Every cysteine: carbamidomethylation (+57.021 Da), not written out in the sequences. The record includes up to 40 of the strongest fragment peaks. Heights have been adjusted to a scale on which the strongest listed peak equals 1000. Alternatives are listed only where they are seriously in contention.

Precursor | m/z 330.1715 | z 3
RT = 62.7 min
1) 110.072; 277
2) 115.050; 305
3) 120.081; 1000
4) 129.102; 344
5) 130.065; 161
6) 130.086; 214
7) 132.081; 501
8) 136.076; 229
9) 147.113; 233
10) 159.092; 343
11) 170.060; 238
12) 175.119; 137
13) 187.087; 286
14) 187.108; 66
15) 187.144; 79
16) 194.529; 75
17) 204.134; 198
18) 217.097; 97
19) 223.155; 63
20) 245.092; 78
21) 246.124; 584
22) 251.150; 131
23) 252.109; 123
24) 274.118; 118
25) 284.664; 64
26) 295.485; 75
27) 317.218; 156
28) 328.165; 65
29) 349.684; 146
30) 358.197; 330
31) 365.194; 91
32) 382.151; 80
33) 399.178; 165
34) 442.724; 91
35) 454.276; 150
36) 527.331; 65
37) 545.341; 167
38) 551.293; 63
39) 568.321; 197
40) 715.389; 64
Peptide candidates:
1. SWFNHLGK | confident, 99%
Mods: none | Formula: C47H65N13O11 | Calculated monoisotopic mass: 987.4926 Da | Precursor error: +0.0 ppm | Matched intensity: 66% | Backbone bonds with an ion: 6 of 7 | Organism: Homo sapiens | Order not fixed by the main ion series: S1-W2
What each peak is:
1) 110.072; 277 [Imm-H]
2) 115.050; 305 [unknown]
3) 120.081; 1000 [Imm-F]
4) 129.102; 344 [y1-18]
5) 130.065; 161 [unknown]
6) 130.086; 214 [y1-17]
7) 132.081; 501 [unknown]
8) 136.076; 229 [unknown]
9) 147.113; 233 [y1]
10) 159.092; 343 [Imm-W]
11) 170.060; 238 [unknown]
12) 175.119; 137 [unknown]
13) 187.087; 286 [unknown]
14) 187.108; 66 [y2-17]
15) 187.144; 79 [unknown]
16) 194.529; 75 [unknown]
17) 204.134; 198 [y2]
18) 217.097; 97 [unknown]
19) 223.155; 63 [int HL-28]
20) 245.092; 78 [unknown]
21) 246.124; 584 [a2]
22) 251.150; 131 [int HL]
23) 252.109; 123 [int NH]
24) 274.118; 118 [b2]
25) 284.664; 64 [y5(2+)]
26) 295.485; 75 [unknown]
27) 317.218; 156 [y3]
28) 328.165; 65 [unknown]
29) 349.684; 146 [y6-17(2+)]
30) 358.197; 330 [y6(2+)]
31) 365.194; 91 [int NHL]
32) 382.151; 80 [unknown]
33) 399.178; 165 [int FNH]
34) 442.724; 91 [y7-17(2+)]
35) 454.276; 150 [y4]
36) 527.331; 65 [unknown]
37) 545.341; 167 [unknown]
38) 551.293; 63 [y5-17]
39) 568.321; 197 [y5]
40) 715.389; 64 [y6]

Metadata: The sample material stems from Homo sapiens. The sample: material: saliva; clinical group: healthy; fraction: 3. Protein cleavage by trypsin. Fragmentation used: HCD.